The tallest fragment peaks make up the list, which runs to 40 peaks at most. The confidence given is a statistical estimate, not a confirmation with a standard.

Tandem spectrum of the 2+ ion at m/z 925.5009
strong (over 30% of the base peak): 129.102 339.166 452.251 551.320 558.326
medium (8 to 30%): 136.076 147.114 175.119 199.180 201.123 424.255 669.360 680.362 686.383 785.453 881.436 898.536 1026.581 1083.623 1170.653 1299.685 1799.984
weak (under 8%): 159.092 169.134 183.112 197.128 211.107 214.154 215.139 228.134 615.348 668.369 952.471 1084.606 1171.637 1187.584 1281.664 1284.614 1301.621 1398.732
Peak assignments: 175.119 [y1], 1299.685 [y10], 452.251 [b5], 551.320 [b6], 680.362 [b7], 1281.664 [y10-H2O], 424.255 [a5], 159.092 [imm. W]
Proposed sequence: SPPAVVEEKWKPQAQR
Chance of being right: 90%
Next best: none
Modified residues: none; Elemental formula: C83H132N24O24; Calculated mass: 1848.9846 Da; Bonds covered: 4 of 15; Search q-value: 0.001; From protein: Zinc finger protein 618 (ZNF618, Q5T7W0); Protein positions: 429-444

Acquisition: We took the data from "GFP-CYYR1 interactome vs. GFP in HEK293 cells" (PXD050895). Taxon: Homo sapiens. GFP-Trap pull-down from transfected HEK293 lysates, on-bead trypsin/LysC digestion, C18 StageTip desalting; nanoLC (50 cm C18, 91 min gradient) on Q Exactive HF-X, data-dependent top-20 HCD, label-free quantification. Protein cleavage by trypsin. Recorded with HCD fragmentation (instrument: Q Exactive HF-X).